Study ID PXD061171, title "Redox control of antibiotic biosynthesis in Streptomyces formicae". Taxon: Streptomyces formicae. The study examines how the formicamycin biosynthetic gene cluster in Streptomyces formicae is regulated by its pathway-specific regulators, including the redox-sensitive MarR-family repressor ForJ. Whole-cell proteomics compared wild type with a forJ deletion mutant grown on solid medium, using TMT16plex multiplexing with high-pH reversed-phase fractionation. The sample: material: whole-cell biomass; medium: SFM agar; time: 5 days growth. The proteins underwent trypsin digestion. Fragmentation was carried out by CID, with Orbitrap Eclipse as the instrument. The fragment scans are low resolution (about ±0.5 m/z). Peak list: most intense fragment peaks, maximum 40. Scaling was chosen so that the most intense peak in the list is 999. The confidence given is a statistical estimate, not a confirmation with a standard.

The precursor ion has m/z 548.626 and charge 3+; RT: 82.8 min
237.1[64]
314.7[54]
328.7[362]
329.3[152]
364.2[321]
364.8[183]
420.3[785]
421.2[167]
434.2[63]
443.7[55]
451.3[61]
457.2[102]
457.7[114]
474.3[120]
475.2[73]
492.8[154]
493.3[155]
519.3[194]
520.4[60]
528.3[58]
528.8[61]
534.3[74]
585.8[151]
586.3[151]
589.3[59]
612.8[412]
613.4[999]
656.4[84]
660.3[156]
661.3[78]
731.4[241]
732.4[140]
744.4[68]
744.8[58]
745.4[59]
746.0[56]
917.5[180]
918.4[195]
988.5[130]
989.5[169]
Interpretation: [TMTpro]-DVHAWAADWLR (almost certain, 99%)
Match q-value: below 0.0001
From protein: Aminopeptidase N (KY5_1979c, A0A291Q691)
Marked peaks:
237.1[64] [?]
314.7[54] [?]
328.7[362] [b3 2+]
329.3[152] [?]
364.2[321] [b4 2+]
364.8[183] [?]
420.3[785] [b1]
421.2[167] [b1 iso1]
434.2[63] [?]
443.7[55] [?]
451.3[61] [?]
457.2[102] [?]
457.7[114] [b5 2+]
474.3[120] [y3]
475.2[73] [?]
492.8[154] [b6 2+]
493.3[155] [?]
519.3[194] [b2]
520.4[60] [b2 iso1]
528.3[58] [b7 2+]
528.8[61] [?]
534.3[74] [?]
585.8[151] [b8 2+]
586.3[151] [?]
589.3[59] [y4]
612.8[412] [y10 2+]
613.4[999] [?]
656.4[84] [b3]
660.3[156] [y5]
661.3[78] [y5 iso1]
731.4[241] [y6]
732.4[140] [y6 iso1]
744.4[68] [?]
744.8[58] [?]
745.4[59] [?]
746.0[56] [?]
917.5[180] [y7]
918.4[195] [?]
988.5[130] [y8]
989.5[169] [?]